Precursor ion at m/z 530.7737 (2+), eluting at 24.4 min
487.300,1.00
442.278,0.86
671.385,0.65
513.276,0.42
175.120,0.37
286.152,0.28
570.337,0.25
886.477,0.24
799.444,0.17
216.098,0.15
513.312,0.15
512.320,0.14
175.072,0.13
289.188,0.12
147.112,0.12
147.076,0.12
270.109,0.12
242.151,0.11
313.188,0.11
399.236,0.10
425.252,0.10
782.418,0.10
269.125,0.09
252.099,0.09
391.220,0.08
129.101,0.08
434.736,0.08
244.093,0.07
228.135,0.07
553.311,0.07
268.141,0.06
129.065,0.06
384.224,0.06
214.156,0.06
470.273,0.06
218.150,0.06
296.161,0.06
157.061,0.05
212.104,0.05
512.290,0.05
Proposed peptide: SSSQTQPAVR, high
Chemical formula: C42H73N15O17 | Theoretical neutral mass: 1059.5309 Da | Share of listed intensity explained: 50% | Protein match: Disabled homolog 2 (DAB2, P98082) | Protein's organism: Homo sapiens | Neutral mass: 1059.533 Da | Order not shown by the fragments: P7-V9
Annotated peaks: 147.076 a2 | 157.061 b2-H2O | 175.072 b2 | 175.120 y1 | 216.098 int(SQ) | 244.093 b3-H2O | 391.220 y7-H2O^2+ | 425.252 y4-NH3 | 434.736 y8-H2O^2+ | 442.278 y4 | 553.311 y5-NH3 | 570.337 y5 | 671.385 y6 | 782.418 y7-NH3 | 799.444 y7 | 886.477 y8

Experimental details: Source species: Homo sapiens. The sample: clinical group: histologically normal; time: fetal; material: placenta; extract: basic reversed-phase peptide fractionation; method: basic reversed-phase fractionation, LTQ Orbitrap Elite; fraction: 14. Dissociation method: HCD.